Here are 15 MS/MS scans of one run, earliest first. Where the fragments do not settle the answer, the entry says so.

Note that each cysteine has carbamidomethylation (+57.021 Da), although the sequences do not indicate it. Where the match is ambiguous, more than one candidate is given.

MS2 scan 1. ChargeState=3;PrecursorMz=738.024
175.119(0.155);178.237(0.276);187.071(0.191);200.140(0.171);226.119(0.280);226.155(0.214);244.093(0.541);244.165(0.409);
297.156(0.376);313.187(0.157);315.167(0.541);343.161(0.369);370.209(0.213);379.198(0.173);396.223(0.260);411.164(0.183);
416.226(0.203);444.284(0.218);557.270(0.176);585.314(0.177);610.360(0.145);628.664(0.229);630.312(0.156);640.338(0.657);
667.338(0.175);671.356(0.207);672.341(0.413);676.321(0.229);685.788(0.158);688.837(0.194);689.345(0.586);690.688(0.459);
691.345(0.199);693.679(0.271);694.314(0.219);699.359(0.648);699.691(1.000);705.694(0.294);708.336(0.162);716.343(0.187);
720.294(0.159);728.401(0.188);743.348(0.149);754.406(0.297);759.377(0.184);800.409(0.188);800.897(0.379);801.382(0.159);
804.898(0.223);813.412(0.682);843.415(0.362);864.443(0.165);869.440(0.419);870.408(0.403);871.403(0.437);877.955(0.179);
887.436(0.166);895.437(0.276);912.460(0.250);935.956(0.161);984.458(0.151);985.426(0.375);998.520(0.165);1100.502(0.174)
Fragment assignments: b2 at 187.07 | y2-H2O at 226.16 | b3 at 244.09 | y2 at 244.17 | y3-H3PO4 at 313.19 | a4 at 315.17 | b4 at 343.16 | y3 at 411.16 | y10^2 at 557.27 | y13^2 at 708.34 | y8 at 870.41 | y16^2 at 871.40 | y9-H3PO4 at 887.44 | b19-H3PO4^2 at 935.96 | y9 at 985.43
Best match: ADGVKPQTNSTKN[Deamidated]SSAITS[Phospho]PK
Match probability: 65%
Measured neutral mass: 2211.050 Da

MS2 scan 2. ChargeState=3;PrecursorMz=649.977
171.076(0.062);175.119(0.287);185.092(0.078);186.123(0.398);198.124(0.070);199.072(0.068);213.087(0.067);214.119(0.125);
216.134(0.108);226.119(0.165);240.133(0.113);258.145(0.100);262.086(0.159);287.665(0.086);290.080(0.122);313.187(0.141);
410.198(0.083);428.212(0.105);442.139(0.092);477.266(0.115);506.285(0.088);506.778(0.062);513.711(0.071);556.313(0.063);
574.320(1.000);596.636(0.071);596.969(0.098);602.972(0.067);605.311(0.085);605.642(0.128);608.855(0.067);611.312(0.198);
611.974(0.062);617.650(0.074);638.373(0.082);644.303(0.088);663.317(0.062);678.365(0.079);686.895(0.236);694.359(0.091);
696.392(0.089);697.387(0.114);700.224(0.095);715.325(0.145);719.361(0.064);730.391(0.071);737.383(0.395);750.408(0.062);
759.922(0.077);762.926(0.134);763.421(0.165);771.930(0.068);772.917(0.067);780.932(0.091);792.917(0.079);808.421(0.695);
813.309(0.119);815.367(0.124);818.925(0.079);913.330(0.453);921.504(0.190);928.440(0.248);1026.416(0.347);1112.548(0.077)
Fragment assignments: int PS at 185.09 | a2 at 186.12 | int KS-H2O at 198.12 | b2 at 214.12 | int KS at 216.13 | y5^2 at 287.67 | int PSK at 313.19 | int PSKD at 428.21 | y4 at 477.27 | b9^2 at 513.71 | y5-H2O at 556.31 | y5 at 574.32 | y6 at 737.38 | y7 at 808.42 | b8 at 913.33 | y8 at 921.50 | b9-H3PO4 at 928.44 | b9 at 1026.42
Best match: NVS[Phospho]KSDSDLIAYPSKDK picked at isotope +1
Match probability: 35%
Other candidates: NVSKS[Phospho]DSDLIAYPSKDK picked at isotope +1, probability 35%; NVSKSDS[Phospho]DLIAYPSKDK picked at isotope +1, probability 20%
The peaks do not settle the modification site.
Species: Mus musculus
Measured neutral mass: 1946.909 Da (M+1 peak)

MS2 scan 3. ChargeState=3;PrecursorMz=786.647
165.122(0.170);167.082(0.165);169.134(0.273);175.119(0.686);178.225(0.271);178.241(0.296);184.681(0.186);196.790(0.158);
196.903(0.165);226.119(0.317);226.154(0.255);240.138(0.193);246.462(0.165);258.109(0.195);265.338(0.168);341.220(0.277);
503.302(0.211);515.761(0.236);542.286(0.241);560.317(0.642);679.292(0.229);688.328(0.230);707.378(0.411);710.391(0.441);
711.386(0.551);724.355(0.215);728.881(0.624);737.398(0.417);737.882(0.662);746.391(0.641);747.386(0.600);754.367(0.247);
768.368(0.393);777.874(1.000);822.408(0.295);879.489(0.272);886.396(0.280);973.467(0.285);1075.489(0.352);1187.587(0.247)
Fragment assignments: y1 at 175.12 | y4 at 503.30 | y5 at 560.32 | y6 at 707.38 | y7 at 822.41 | b7 at 886.40
Best match: QREQQDTAES[Phospho]S[Phospho]DDFGSQLR picked at isotope +1
Match probability: 80%
Measured neutral mass: 2356.919 Da (M+1 peak)

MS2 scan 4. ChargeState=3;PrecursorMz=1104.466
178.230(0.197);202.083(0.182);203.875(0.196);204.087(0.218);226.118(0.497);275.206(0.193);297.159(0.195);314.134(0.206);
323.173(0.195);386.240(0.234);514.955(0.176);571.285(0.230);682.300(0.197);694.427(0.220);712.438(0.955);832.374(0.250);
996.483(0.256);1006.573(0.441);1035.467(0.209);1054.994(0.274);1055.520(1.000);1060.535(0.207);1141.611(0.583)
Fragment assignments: b3 at 202.08 | y2 at 275.21 | b4-H2O at 297.16 | int TDP at 314.13 | y6-H2O at 694.43 | y6 at 712.44 | y11-H3PO4 at 1141.61
Best match: GGSLGCQTETDPDTQS[Phospho]PPYMGATS[Phospho]PPKDKK picked at isotope +1
Match probability: 30%
Other candidates: GGSLGCQTET[Phospho]DPDTQSPPYMGATS[Phospho]PPKDKK picked at isotope +1, probability 10%; GGSLGCQT[Phospho]ETDPDTQSPPYMGATS[Phospho]PPKDKK picked at isotope +1, probability 5%
The peaks do not settle the modification site.
Measured neutral mass: 3310.376 Da (M+1 peak)

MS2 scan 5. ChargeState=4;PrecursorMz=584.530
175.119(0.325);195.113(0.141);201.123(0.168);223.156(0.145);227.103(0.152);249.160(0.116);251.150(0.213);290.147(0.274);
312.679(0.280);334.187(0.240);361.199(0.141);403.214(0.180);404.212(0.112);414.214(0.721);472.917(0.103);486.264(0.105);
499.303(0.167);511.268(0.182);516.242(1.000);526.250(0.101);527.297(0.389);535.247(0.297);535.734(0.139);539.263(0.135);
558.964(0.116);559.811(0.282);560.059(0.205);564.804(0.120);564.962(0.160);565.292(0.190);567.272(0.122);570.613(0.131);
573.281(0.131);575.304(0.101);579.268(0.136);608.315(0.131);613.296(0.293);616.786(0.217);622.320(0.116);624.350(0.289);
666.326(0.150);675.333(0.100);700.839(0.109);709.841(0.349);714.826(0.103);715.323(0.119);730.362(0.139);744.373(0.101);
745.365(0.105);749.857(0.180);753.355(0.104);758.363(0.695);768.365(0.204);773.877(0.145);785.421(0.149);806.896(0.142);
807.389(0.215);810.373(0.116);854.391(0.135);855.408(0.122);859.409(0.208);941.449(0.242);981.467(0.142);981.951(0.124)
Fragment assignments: y1 at 175.12 | int PP at 195.11 | int HL-CO at 223.16 | int PE at 227.10 | a2 at 249.16 | int HL at 251.15 | y2 at 290.15 | b5^2 at 312.68 | b3 at 414.21 | a4 at 499.30 | int YHLP at 511.27 | y4 at 516.24 | b4 at 527.30 | y5 at 613.30 | y12-H3PO4^2 at 616.79 | b5 at 624.35 | y13-H3PO4^2 at 666.33 | y14-H3PO4^2 at 709.84 | y7-H3PO4 at 753.36 | y15-H3PO4^2 at 758.36 | y16-H3PO4^2 at 806.90 | y8-H3PO4 at 854.39 | y17-H3PO4^2 at 855.41
Best match: LYHLPPPSVGPHSTAS[Phospho]PPEDR picked at isotope +1
Match probability: 95%
Cleavages seen: 7 of 20
Species: Mus musculus
Measured neutral mass: 2334.091 Da (M+1 peak)

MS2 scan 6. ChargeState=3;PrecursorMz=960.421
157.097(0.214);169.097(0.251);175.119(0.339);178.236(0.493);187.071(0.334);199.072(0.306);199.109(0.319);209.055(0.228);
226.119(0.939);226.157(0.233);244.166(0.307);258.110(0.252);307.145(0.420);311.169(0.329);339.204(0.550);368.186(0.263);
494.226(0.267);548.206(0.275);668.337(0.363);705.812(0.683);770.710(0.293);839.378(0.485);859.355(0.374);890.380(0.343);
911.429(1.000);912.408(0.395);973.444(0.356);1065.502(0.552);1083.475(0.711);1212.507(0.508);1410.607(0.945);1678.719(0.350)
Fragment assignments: int GE at 187.07 | b2-NH3 at 199.07 | y3^2 at 199.11 | int PQ at 226.12 | int PQL at 339.20 | b5-NH3 at 548.21 | y5 at 668.34 | y12^2 at 705.81 | y15-H3PO4^2 at 839.38 | b8-H2O at 859.36 | y7 at 911.43 | b9-NH3 at 973.44 | y9 at 1083.48 | y10 at 1212.51 | y12 at 1410.61
Best match: QSYGESPQLLS[Phospho]PTPTEGDQDDRSYK picked at isotope +1
Match probability: 70%
Other candidates: QSYGESPQLLSPT[Phospho]PTEGDQDDRSYK picked at isotope +1, probability 15%
The peaks do not settle the modification site.
Measured neutral mass: 2878.241 Da (M+1 peak)

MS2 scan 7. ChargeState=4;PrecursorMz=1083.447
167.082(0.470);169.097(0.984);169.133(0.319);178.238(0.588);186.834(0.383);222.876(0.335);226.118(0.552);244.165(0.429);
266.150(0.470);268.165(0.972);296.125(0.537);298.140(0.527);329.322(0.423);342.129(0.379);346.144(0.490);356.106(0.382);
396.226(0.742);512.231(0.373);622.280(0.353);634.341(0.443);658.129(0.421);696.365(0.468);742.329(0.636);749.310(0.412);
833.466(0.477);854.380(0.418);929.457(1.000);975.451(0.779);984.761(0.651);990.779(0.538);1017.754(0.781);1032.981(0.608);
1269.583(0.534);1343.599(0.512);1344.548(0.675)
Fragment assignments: -
Best match: unassigned
Measured neutral mass: 4329.759 Da

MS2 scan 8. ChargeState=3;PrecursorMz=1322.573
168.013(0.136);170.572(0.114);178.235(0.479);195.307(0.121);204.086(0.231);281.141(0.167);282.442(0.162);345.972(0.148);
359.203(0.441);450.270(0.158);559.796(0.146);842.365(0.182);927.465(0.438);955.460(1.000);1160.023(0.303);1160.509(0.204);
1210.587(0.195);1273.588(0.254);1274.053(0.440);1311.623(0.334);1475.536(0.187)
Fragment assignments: y3 at 359.20 | b8 at 842.37 | a9 at 927.47 | b9 at 955.46 | b12 at 1210.59 | b13 at 1311.62 | y13 at 1475.54
Best match: SRGEHSSTLPASTPSYTSGTSPTSLSSLEEDSDSS[Phospho]PSR picked at isotope +1
Match probability: 40%
Other candidates: SRGEHSSTLPASTPSYTSGTSPTSLSSLEEDS[Phospho]DSSPSR picked at isotope +1, probability 5%
The peaks do not settle the modification site.
Measured neutral mass: 3964.697 Da (M+1 peak)

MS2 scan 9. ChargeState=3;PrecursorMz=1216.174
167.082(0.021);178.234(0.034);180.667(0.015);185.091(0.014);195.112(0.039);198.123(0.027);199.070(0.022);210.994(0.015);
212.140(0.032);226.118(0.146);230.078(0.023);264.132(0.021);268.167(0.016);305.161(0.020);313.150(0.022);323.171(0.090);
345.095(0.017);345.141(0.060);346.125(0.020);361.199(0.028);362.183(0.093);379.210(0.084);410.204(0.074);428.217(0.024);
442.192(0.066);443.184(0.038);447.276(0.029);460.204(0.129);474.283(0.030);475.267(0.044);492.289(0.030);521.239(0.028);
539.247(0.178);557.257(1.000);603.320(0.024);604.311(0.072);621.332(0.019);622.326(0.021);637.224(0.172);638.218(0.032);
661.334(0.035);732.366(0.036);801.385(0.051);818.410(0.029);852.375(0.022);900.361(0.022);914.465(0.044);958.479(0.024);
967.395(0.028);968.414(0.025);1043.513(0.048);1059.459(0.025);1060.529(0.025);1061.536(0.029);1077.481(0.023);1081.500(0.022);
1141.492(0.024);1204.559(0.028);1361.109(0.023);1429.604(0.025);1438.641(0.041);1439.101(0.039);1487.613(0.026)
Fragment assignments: int PP at 195.11 | int QP-CO at 198.12 | int QP at 226.12 | int ND at 230.08 | int PQS at 313.15 | int QPP at 323.17 | y3-H2O at 345.14 | y3-NH3 at 346.13 | b3-H2O at 361.20 | b3-NH3 at 362.18 | b3 at 379.21 | int PPQS at 410.20 | y4-H2O at 442.19 | y4-NH3 at 443.18 | y4 at 460.20 | b4-H2O at 474.28 | b4-NH3 at 475.27 | b4 at 492.29 | y5-H2O at 539.25 | y5 at 557.26 | b5-H2O at 603.32 | b5-NH3 at 604.31 | b5 at 621.33 | b6-NH3 at 661.33 | b7-NH3 at 732.37 | b8-H3PO4 at 818.41 | b15^2 at 852.38 | b17^2 at 967.40 | b10-H3PO4 at 1060.53 | b10-H3PO4 13C at 1061.54 | b10-NH3 at 1141.49
Best match: QLHIEGAS[Phospho]LELSDDDTESKTS[Phospho]DVNDTQPPQSE picked at isotope +1
Match probability: 20%
Other candidates: QLHIEGAS[Phospho]LELSDDDTES[Phospho]KTSDVNDTQPPQSE picked at isotope +1, probability 20%; QLHIEGAS[Phospho]LELSDDDTESKT[Phospho]SDVNDTQPPQSE picked at isotope +1, probability 10%; QLHIEGAS[Phospho]LELS[Phospho]DDDTESKTSDVNDTQPPQSE picked at isotope +1, probability 10%
The peaks do not settle the modification site.
Measured neutral mass: 3645.500 Da (M+1 peak)

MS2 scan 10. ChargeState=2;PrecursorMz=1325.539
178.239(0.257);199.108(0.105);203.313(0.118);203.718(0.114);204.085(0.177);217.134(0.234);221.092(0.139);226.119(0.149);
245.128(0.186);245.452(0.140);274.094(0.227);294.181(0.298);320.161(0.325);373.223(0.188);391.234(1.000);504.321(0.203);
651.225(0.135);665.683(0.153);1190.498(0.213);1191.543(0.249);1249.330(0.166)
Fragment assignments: int PF-CO at 217.13 | b2 at 221.09 | int PF at 245.13 | y2 at 294.18 | b3 at 320.16 | y3-H2O at 373.22 | y3 at 391.23 | y4 at 504.32
Best match: YGVYEDENYEVES[Phospho]DDEEIPFK picked at isotope +1
Match probability: 70%
Other candidates: YGVYEDENY[Phospho]EVESDDEEIPFK picked at isotope +1, probability 15%; YGVY[Phospho]EDENYEVESDDEEIPFK picked at isotope +1, probability 5%
The peaks do not settle the modification site.
Species: Mus musculus
Measured neutral mass: 2649.063 Da (M+1 peak)

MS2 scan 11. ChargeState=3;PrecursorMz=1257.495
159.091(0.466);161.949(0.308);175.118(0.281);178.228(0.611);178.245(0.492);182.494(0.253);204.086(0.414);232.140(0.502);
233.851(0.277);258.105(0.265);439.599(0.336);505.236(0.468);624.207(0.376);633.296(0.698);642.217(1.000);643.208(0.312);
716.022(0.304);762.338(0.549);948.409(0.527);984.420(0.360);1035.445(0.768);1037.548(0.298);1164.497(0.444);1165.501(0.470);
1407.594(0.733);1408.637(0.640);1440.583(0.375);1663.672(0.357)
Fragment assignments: imm. W at 159.09 | y1 at 175.12 | y2 at 232.14 | y5 at 505.24 | y7 at 633.30 | y8 at 762.34 | y9 at 948.41 | y10 at 1035.45 | y11 at 1164.50 | y11 13C at 1165.50 | y13 at 1407.59
Best match: SSDS[Phospho]WDVWGSGSASNNKNSNSDGWESWEGASGEGR picked at isotope +1
Match probability: 15%
Other candidates: SS[Phospho]DSWDVWGSGSASNNKNSNSDGWESWEGASGEGR picked at isotope +1, probability 10%; SSDSWDVWGSGS[Phospho]ASNNKNSNSDGWESWEGASGEGR picked at isotope +1, probability 10%; SSDSWDVWGS[Phospho]GSASNNKNSNSDGWESWEGASGEGR picked at isotope +1, probability 10%
The peaks do not settle the modification site.
Measured neutral mass: 3769.463 Da (M+1 peak)

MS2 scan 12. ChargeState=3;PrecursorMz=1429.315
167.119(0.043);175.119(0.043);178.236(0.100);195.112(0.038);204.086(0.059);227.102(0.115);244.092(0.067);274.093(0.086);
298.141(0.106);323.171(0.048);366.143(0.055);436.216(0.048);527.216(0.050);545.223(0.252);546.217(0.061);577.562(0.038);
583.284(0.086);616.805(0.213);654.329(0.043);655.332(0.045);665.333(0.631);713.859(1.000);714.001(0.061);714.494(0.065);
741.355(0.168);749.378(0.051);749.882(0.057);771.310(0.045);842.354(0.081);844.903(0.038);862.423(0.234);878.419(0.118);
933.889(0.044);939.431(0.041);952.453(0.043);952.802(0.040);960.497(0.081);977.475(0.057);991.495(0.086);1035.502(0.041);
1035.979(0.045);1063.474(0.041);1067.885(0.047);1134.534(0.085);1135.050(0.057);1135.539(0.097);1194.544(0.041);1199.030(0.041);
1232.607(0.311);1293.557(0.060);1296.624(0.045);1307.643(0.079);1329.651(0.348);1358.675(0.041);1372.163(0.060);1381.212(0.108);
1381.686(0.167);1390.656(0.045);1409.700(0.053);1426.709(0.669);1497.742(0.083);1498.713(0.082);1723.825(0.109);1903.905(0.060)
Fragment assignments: int PP-CO at 167.12 | y1 at 175.12 | int PP at 195.11 | int EP at 227.10 | b2 at 244.09 | int PEA at 298.14 | y4 at 436.22 | int PTSSGD at 545.22 | y5 at 583.28 | y12^2 at 616.81 | y6 at 654.33 | y13^2 at 665.33 | y14^2 at 713.86 | y7 at 741.36 | y15^2 at 749.38 | y15^2 13C at 749.88 | y17^2 at 862.42 | y8 at 878.42 | y19-H2O^2 at 939.43 | y9 at 991.50 | y23^2 at 1134.53 | y11 at 1135.54 | b11-H3PO4 at 1194.54 | y12 at 1232.61 | b12-H3PO4 at 1307.64 | y13 at 1329.65 | y14-NH3 at 1409.70 | y14 at 1426.71 | y15 at 1497.74 | y17 at 1723.83
Best match: DQAT[Phospho]SMSQLHLICGGPLEPTSSGDPEAPPPGSLHSAFSSSR
Match probability: 90%
Cleavages seen: 15 of 40
Measured neutral mass: 4284.923 Da

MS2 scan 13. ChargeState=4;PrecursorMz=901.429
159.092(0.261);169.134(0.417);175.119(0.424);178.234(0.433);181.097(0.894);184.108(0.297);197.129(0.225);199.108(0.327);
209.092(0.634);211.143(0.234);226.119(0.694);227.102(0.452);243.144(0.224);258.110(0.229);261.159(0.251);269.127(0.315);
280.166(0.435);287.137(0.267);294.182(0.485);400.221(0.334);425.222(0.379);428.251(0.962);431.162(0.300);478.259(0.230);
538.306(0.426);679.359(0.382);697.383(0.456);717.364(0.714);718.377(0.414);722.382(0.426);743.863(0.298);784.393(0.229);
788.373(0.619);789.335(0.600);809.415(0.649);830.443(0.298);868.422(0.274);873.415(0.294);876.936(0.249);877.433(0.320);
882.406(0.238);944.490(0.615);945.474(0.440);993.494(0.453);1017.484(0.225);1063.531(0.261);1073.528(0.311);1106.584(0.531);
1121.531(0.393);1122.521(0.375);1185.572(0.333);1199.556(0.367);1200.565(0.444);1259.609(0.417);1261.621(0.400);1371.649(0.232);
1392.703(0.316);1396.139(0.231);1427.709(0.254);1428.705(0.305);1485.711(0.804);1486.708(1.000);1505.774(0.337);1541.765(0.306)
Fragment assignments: imm. W at 159.09 | y1 at 175.12 | b2-NH3 at 226.12 | b2 at 243.14 | int EGIK at 428.25 | y6 at 717.36 | y7 at 830.44 | y8 at 944.49 | y9 at 1073.53 | y10 at 1259.61 | y21-NH3^2 at 1261.62 | y12 at 1485.71 | y12 13C at 1486.71
Best match: NKGPS[Phospho]PVSSEGIKDFFSMKPEWENLNQSNVR picked at isotope +1
Match probability: 70%
Other candidates: NKGPSPVS[Phospho]SEGIKDFFSMKPEWENLNQSNVR picked at isotope +1, probability 5%; NKGPSPVSS[Phospho]EGIKDFFSMKPEWENLNQSNVR picked at isotope +1, probability 5%; NKGPSPVSSEGIKDFFS[Phospho]MKPEWENLNQSNVR picked at isotope +1, probability 5%
The peaks do not settle the modification site.
Species: Mus musculus
Measured neutral mass: 3601.687 Da (M+1 peak)

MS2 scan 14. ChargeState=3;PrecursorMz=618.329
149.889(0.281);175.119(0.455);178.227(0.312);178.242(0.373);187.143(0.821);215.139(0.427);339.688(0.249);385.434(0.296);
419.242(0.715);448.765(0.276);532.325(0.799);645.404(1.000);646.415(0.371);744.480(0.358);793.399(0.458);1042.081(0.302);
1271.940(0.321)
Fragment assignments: y1 at 175.12 | a2 at 187.14 | b2 at 215.14 | y3 at 419.24 | y4 at 532.33 | y5 at 645.40 | y6 at 744.48
Best match: TIVAAGS[Phospho]VEEAVILPFR picked at isotope +1
Match probability: 90%
Cleavages seen: 6 of 16
Species: Mus musculus
Measured neutral mass: 1851.965 Da (M+1 peak)

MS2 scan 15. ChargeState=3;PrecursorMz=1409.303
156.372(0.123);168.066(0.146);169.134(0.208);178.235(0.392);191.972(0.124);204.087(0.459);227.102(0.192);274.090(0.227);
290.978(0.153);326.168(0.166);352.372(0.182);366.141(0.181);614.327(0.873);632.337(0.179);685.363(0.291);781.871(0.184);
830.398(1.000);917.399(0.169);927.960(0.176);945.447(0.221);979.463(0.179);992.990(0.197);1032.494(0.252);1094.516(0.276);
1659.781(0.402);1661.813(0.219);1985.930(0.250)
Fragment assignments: int EP at 227.10 | y6-H2O at 614.33 | y6 at 632.34 | y7-H2O at 685.36 | y14^2 at 781.87 | y15^2 at 830.40 | y10 at 1094.52 | y15 at 1659.78
Best match: S[Phospho]VSWADSAMVLEEGSPGETQVPVEPPELEDFEAALGTDR picked at isotope +1
Match probability: 30%
Other candidates: SVS[Phospho]WADSAMVLEEGSPGETQVPVEPPELEDFEAALGTDR picked at isotope +1, probability 10%; SVSWADS[Phospho]AMVLEEGSPGETQVPVEPPELEDFEAALGTDR picked at isotope +1, probability 10%
The peaks do not settle the modification site.
Measured neutral mass: 4224.887 Da (M+1 peak)

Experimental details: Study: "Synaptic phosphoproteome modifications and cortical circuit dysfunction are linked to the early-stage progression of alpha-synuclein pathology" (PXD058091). The sample was obtained from Mus musculus. Conditions of this sample: strain: C57; material: sensorimotor cortex homogenate; treatment: alpha-synuclein preformed fibrils; time: 3 months post-injection; extract: phosphopeptide enrichment (PolyMAC). The digesting enzyme was trypsin. Data were collected with HCD fragmentation on Orbitrap Fusion Lumos.